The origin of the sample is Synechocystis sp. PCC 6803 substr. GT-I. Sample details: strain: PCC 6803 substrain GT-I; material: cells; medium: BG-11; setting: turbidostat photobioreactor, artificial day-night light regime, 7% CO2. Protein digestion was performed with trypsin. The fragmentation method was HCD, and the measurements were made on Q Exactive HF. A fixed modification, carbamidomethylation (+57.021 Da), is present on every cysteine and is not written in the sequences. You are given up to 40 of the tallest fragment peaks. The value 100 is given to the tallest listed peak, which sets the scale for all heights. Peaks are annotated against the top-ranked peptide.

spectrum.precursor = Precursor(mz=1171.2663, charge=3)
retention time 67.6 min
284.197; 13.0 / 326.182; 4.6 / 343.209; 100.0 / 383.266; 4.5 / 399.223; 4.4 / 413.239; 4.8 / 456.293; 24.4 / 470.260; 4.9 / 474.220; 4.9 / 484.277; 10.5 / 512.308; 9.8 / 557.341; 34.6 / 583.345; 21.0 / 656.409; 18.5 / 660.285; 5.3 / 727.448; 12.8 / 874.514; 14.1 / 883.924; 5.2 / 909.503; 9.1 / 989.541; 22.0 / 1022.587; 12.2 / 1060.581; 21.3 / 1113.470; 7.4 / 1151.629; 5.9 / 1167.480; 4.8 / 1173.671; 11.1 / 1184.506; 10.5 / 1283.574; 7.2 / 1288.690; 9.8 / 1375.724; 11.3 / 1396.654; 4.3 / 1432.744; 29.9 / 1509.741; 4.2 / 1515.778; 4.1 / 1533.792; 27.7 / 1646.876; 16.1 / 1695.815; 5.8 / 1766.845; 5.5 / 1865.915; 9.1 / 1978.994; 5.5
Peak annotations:
y3+: 343.21
y5+: 557.34
y14+: 1432.74
y15+: 1533.79
y4+: 456.29
y9+: 989.54
y10+: 1060.58
b6+: 583.35
y6+: 656.41
y16+: 1646.88
y8+: 874.51
b3+: 284.20
y7+: 727.45
b10+: 1022.59
y13+: 1375.72
y11+: 1173.67
b5+: 512.31
y12+: 1288.69
b18+: 1865.92
b9+: 909.50
b11+: 1151.63
b16+: 1695.82
b17+: 1766.85
b19+: 1978.99
int EAVI: 413.24
y3-NH3+: 326.18
b4+: 383.27
int AVVE: 399.22
b14+: 1509.74
y15-H2O+: 1515.78
Putative peptide: LAVVEAPTQIENDEGEAVITGSDLADFAVTIPAR 99%
Formula: C153H247N39O55
Share of listed intensity explained: 88%
Bond coverage: 24 of 33
Protein match: Beta sliding clamp (dnaN, P72856)
Observed mass: 3510.777 Da
Order not fixed by the main ion series: L1-V3, P7-Q9, N12-E14, G15-E16, P32-R34